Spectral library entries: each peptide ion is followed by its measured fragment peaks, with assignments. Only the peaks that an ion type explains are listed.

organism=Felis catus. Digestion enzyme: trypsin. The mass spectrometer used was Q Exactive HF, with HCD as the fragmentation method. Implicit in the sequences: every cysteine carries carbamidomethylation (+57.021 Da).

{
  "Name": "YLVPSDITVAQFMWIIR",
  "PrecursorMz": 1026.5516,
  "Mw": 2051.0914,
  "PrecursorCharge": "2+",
  "peakList": {"173.1286": [200, "TV-CO internal"], "175.1193": [427, "y1"], "185.0928": [117, "PS internal"], "187.1443": [107, "IT-CO internal"], "197.1292": [181, "VP internal"], "201.1237": [219, "TV internal"], "215.1392": [162, "IT internal"], "249.1603": [999, "a2"], "277.1554": [710, "b2"], "282.1097": [180, "PSD-H2O internal"], "300.1198": [760, "PSD internal"], "413.2052": [262, "PSDI internal"], "587.3671": [105, "y4"], "865.4821": [151, "y6"], "993.5363": [211, "y7"], "1064.5735": [559, "y8"], "1163.6432": [293, "y9"], "1264.6892": [556, "y10"], "1377.7700": [147, "y11"], "1579.8414": [157, "y13"], "1676.8868": [771, "y14"]}
}
Probability correct: 0.99

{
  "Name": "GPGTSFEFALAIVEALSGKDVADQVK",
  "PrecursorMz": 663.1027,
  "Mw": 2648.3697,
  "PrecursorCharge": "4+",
  "peakList": {"185.1286": [854, "AL internal"], "185.1651": [549, "IV-CO internal"], "201.0867": [389, "EA internal"], "201.1234": [559, "LS internal"], "213.1602": [431, "IV internal"], "228.1343": [240, "QV internal"], "229.1175": [883, "VE internal"], "246.1817": [482, "y2"], "300.1559": [952, "VEA internal"], "356.2281": [340, "y3-H2O"], "357.2141": [407, "y3-NH3"], "374.2382": [383, "y3"], "413.2408": [486, "AIVE internal"], "489.2655": [393, "y4"], "523.7795": [466, "y10²⁺"], "560.3034": [625, "y5"], "580.3188": [267, "y11²⁺"], "615.8395": [549, "y12²⁺"], "658.2868": [262, "b7-H2O"], "659.3713": [352, "y6"], "671.3624": [403, "y13-H2O²⁺"], "676.2936": [517, "b7"], "680.3601": [680, "y13²⁺"], "680.8586": [708, "y13²⁺ M+1"], "729.8939": [709, "y14²⁺"], "730.3989": [894, "y14²⁺ M+1"], "774.4003": [547, "y7"], "786.4254": [274, "y15²⁺"], "823.3608": [312, "b8"], "876.3896": [507, "b9-H2O"], "894.4066": [776, "b9"], "959.5209": [648, "y9"], "1046.5498": [999, "y10"], "1159.6299": [298, "y11"], "1230.6748": [319, "y12"]}
}
Probability correct: 0.99